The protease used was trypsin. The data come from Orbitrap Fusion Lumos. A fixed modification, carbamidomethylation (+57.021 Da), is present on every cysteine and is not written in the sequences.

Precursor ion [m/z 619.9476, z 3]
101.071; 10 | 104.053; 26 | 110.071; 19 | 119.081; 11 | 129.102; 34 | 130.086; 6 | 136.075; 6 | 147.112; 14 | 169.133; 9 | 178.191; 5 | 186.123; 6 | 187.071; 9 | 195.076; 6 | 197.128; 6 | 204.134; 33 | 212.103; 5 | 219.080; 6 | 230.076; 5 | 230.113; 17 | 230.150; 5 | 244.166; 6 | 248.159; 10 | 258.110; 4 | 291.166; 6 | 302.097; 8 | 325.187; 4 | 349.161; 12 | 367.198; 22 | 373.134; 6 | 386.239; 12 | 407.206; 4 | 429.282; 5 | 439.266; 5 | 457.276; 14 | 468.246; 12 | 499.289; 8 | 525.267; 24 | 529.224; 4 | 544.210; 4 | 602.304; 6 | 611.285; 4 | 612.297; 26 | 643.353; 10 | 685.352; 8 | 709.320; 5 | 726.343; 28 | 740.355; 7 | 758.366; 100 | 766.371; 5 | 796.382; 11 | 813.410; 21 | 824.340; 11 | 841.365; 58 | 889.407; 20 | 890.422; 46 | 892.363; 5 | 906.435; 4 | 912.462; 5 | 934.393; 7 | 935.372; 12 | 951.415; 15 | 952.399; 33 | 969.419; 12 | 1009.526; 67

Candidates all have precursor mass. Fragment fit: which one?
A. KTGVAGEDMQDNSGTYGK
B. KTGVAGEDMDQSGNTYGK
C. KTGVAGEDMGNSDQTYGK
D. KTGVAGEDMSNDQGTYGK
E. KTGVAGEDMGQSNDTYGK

A; KTGVAGEDMQDNSGTYGK.

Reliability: almost certain
Explained peaks: imm(Q) = 101.071, imm(M) = 104.053, y1-18 = 129.102, y1-17 = 130.086, imm(Y) = 136.075, y1 = 147.112, y2-18 = 186.123, int(GE) = 187.071, y2 = 204.134, int(DN) = 230.076, b2 = 230.150, int(AGE) = 258.110, int(GED) = 302.097, y3 = 367.198, int(AGED) = 373.134, b4 = 386.239, a5 = 429.282, b5-18 = 439.266, b5 = 457.276, y4 = 468.246, y5 = 525.267, y6 = 612.297, y7-17 = 709.320, y7 = 726.343, b8-18 = 740.355, b8 = 758.366, y8-17 = 824.340, y8 = 841.365, b9 = 889.407, y9-18 = 951.415, y9-17 = 952.399, y9 = 969.419